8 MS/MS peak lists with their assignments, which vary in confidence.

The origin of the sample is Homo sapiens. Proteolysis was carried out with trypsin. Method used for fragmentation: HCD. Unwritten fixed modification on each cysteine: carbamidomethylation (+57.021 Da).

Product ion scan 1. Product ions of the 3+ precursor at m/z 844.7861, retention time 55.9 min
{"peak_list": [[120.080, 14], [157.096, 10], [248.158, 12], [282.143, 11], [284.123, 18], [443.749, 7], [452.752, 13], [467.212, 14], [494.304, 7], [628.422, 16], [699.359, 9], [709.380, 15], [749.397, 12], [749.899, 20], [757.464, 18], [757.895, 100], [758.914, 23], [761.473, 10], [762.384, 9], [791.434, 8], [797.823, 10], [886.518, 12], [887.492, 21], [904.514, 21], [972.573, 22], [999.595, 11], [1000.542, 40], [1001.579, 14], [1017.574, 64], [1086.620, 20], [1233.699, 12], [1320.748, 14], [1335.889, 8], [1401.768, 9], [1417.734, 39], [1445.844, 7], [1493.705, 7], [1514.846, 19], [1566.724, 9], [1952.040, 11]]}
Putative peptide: QQLNIHGLLPPSFNSQEIQVLR via the M+1 peak (prob. 60%)
Assigned peaks: 120.080 is immonium F | 282.143 is internal PPS | 443.749 is b8-H2O^2 | 452.752 is b8^2 | 628.422 is y5 | 709.380 is y12^2 | 749.397 is y13-NH3^2 | 749.899 is y13-NH3^2 M+1 | 757.464 is y6 | 757.895 is y13^2 | 904.514 is b8 | 1000.542 is b9-NH3 | 1017.574 is b9 | 1417.734 is y12

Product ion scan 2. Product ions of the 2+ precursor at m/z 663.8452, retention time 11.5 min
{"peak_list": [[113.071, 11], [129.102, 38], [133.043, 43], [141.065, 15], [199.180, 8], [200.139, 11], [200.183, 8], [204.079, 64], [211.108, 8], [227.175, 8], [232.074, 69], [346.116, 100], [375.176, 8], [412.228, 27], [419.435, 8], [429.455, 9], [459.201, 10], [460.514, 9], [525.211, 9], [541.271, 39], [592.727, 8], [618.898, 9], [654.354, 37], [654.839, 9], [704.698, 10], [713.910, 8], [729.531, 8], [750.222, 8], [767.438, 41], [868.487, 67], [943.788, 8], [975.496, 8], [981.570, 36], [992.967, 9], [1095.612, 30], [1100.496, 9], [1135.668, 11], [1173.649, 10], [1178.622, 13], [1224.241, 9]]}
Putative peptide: CANITIIEHQK (prob. 99%)
Mass error: -0.2 ppm
Intensity explained: 74%
Species: Homo sapiens
Order not fixed by the main ion series: C1-A2, H9-K11
Assigned peaks: 129.102 is y1-H2O | 133.043 is a1 | 199.180 is internal II-CO | 204.079 is a2 | 227.175 is internal II | 232.074 is b2 | 346.116 is b3 | 412.228 is y3 | 459.201 is b4 | 541.271 is y4 | 654.354 is y5 | 654.839 is prec-H2O^2 | 767.438 is y6 | 868.487 is y7 | 981.570 is y8 | 1095.612 is y9

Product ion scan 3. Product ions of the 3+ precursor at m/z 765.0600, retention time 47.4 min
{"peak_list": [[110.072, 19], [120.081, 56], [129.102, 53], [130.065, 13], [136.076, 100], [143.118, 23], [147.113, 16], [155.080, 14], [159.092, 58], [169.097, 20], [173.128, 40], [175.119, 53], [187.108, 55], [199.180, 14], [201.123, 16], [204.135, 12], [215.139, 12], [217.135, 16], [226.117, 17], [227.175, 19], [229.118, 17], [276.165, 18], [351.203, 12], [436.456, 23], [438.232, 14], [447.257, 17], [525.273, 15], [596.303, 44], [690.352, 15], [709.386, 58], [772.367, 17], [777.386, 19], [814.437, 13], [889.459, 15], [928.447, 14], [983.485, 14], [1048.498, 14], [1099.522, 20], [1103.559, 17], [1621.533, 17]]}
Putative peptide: DVYGGAHQTLGLSGNLIASSFGK via the M+1 peak (prob. 90%)
Intensity explained: 56%
Species: Homo sapiens
Order not fixed by the main ion series: D1-G11, L12-L16
Assigned peaks: 110.072 is immonium H | 120.081 is immonium F | 129.102 is y1-H2O | 136.076 is immonium Y | 147.113 is y1 | 173.128 is internal LS-CO | 187.108 is a2 | 199.180 is internal LI-CO | 201.123 is internal LS | 204.135 is y2 | 215.139 is internal TL | 227.175 is internal LI | 351.203 is y3 | 438.232 is y4 | 525.273 is y5 | 596.303 is y6 | 709.386 is y7 | 1099.522 is b11

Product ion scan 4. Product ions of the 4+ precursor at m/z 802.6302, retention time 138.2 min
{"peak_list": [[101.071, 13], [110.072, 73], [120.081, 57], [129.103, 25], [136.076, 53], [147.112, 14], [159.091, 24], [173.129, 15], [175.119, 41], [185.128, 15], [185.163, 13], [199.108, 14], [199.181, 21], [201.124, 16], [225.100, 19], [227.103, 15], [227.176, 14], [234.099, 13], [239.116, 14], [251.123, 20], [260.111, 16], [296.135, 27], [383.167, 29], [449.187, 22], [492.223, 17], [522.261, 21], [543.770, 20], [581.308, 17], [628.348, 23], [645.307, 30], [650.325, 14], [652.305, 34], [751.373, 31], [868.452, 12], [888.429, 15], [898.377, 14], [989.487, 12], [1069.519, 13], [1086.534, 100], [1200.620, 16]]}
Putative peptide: GTHSPESDSIQWFHN[Deamidated]GNLIPTHTQPSYR (prob. 60%); else GTHSPESDSIQWFHNGN[Deamidated]LIPTHTQPSYR (prob. 15%); else GTHSPESDSIQ[Deamidated]WFHNGNLIPTHTQPSYR (prob. 5%); else GTHSPESDSIQWFHNGNLIPTHTQPSYR via the M+1 peak (prob. 5%)
Assigned peaks (best match): 101.071 is immonium Q | 110.072 is immonium H | 120.081 is immonium F | 136.076 is immonium Y | 159.091 is immonium W | 173.129 is internal SI-CO | 175.119 is y1 | 199.108 is internal PT | 199.181 is internal LI-CO | 201.124 is internal SI | 225.100 is internal HS | 227.103 is internal PE | 227.176 is internal LI | 239.116 is internal TH | 296.135 is b3 | 383.167 is b4 | 543.770 is y9^2 | 650.325 is y5 | 751.373 is y6 | 888.429 is y7 | 989.487 is y8 | 1086.534 is y9

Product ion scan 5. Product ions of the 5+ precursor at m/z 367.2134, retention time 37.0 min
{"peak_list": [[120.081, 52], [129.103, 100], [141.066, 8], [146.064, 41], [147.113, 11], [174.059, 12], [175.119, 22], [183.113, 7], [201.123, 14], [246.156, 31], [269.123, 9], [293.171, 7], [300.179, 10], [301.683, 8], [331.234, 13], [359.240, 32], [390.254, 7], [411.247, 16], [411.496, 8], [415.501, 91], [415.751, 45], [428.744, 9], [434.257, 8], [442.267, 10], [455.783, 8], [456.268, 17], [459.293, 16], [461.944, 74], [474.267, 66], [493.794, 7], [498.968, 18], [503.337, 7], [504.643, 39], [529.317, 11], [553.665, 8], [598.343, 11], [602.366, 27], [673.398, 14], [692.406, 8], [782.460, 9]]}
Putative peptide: [Acetyl]-MFKGKRGAQLAKDIAR (prob. 99%)
Mass error: +3.0 ppm
Intensity explained: 48%
Species: Homo sapiens
Order not fixed by the main ion series: G4-L10
Assigned peaks: 120.081 is immonium F | 146.064 is a1 | 174.059 is b1 | 175.119 is y1 | 246.156 is y2 | 293.171 is y5-NH3^2 | 301.683 is y5^2 | 359.240 is y3 | 461.944 is y13^3 | 474.267 is y4 | 504.643 is y14^3 | 553.665 is y15^3 | 602.366 is y5 | 673.398 is y6 | 692.406 is y13^2

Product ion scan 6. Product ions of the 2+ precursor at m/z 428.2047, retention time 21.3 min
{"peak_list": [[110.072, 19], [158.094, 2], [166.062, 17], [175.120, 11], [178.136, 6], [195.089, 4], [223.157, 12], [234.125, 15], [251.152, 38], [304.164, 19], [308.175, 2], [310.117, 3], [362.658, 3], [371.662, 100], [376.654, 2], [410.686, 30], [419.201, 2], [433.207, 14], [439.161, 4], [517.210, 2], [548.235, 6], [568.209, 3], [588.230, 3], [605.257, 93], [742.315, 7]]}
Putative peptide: LHGDEER (prob. 99%)
Mass error: +7.7 ppm
Intensity explained: 82%
Species: Homo sapiens
Order not fixed by the main ion series: none
Assigned peaks: 110.072 is immonium H | 158.094 is y1-NH3 | 175.120 is y1 | 195.089 is internal HG | 223.157 is a2 | 251.152 is b2 | 304.164 is y2 | 308.175 is b3 | 310.117 is internal HGD | 362.658 is y6-H2O^2 | 371.662 is y6^2 | 419.201 is prec-H2O^2 | 433.207 is y3 | 439.161 is internal HGDE | 548.235 is y4 | 588.230 is y5-NH3 | 605.257 is y5 | 742.315 is y6

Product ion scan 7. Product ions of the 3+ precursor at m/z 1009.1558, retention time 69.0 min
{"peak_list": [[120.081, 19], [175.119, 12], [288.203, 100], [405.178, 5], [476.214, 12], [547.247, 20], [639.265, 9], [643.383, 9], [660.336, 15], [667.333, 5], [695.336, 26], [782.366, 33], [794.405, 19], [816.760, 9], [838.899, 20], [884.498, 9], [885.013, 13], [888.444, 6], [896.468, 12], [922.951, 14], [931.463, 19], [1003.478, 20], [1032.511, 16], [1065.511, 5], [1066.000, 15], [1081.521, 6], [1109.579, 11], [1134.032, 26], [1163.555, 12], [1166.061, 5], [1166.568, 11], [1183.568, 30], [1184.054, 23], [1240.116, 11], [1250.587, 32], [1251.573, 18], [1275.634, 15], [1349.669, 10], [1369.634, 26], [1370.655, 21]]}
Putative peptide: AGFEAAIVHNVHSDDLVSMTHVYEDLR (prob. 99%)
Mass error: +1.9 ppm
Intensity explained: 81%
Species: Homo sapiens
Order not fixed by the main ion series: A1-E4, N10-V11, H12-S13, Y23-D25
Assigned peaks: 120.081 is immonium F | 175.119 is y1 | 288.203 is y2 | 405.178 is b4 | 476.214 is b5 | 547.247 is b6 | 660.336 is b7 | 667.333 is b13^2 | 695.336 is y5 | 782.366 is b15^2 | 794.405 is y6 | 838.899 is b16^2 | 888.444 is b17^2 | 896.468 is b9 | 922.951 is b18-H2O^2 | 931.463 is y7 | 1003.478 is prec-NH3^3 | 1032.511 is y8 | 1065.511 is y18^2 | 1109.579 is b11 | 1134.032 is y19^2 | 1163.555 is y9 | 1166.061 is b22^2 | 1166.568 is b22^2 M+1 | 1183.568 is y20^2 | 1240.116 is y21^2 | 1250.587 is y10 | 1275.634 is y22^2 | 1349.669 is y11 | 1369.634 is b25^2

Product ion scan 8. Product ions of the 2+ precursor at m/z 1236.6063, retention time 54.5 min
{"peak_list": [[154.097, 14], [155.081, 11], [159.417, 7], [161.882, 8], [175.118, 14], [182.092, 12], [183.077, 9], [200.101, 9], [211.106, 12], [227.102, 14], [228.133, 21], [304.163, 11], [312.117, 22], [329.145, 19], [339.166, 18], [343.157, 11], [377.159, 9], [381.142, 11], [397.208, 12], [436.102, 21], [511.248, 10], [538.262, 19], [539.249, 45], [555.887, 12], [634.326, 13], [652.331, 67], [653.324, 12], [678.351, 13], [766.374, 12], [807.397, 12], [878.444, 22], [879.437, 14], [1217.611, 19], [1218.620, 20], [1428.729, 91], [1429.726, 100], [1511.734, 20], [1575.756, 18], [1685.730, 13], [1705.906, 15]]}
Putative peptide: QAELNIDIM[Oxidation]PNPELAEQFVER (prob. 99%)
Mass error: -0.9 ppm
Intensity explained: 70%
Species: Homo sapiens
Order not fixed by the main ion series: Q1-A2, L4-I8, P10-N11, P12-L14, Q17-V19
Assigned peaks: 175.118 is y1 | 182.092 is b2-H2O | 183.077 is b2-NH3 | 200.101 is b2 | 227.102 is internal PE | 228.133 is internal LN | 304.163 is y2 | 312.117 is b3-NH3 | 329.145 is b3 | 538.262 is b5-H2O | 539.249 is b5-NH3 | 652.331 is b6-NH3 | 678.351 is y5 | 766.374 is b7-H2O | 807.397 is y6 | 878.444 is y7 | 1217.611 is y10 | 1218.620 is y10 M+1 | 1428.729 is y12 | 1429.726 is y12 M+1 | 1575.756 is y13